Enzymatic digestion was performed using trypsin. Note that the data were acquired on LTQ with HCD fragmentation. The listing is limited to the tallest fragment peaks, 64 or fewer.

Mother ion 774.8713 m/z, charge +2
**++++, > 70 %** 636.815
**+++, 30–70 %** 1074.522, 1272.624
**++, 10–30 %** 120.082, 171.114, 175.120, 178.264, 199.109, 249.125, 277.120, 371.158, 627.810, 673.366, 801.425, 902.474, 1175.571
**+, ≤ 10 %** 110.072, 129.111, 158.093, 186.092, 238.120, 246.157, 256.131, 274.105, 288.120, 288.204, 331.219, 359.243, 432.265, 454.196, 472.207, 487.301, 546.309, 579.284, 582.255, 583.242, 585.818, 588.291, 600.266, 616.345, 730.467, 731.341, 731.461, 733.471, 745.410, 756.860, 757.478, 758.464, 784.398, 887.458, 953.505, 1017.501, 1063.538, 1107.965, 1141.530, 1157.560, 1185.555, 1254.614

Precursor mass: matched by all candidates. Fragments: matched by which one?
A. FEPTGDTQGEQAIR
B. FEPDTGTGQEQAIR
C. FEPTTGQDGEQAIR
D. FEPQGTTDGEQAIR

A
b and y ions with a match: 15 for A, 12 for B, 12 for C and 11 for D.

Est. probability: 99%
Peak annotations: 120.08 F immonium, 158.09 y1-NH3, 171.11 internal PT-CO, 175.12 y1, 199.11 internal PT, 238.12 internal PTG-H2O, 249.13 a2, 256.13 internal PTG, 274.11 internal TGD, 277.12 b2, 288.20 y2, 359.24 y3, 371.16 internal PTGD, 472.21 internal PTGDT, 487.30 y4, 579.28 y11-H2O(2+), 588.29 y11(2+), 600.27 internal PTGDTQ, 616.35 y5, 627.81 y12-H2O(2+), 636.82 y12(2+), 673.37 y6, 784.40 y7-NH3, 801.43 y7, 902.47 y8, 1017.50 y9, 1074.52 y10, 1157.56 y11-H2O, 1175.57 y11, 1254.61 y12-H2O, 1272.62 y12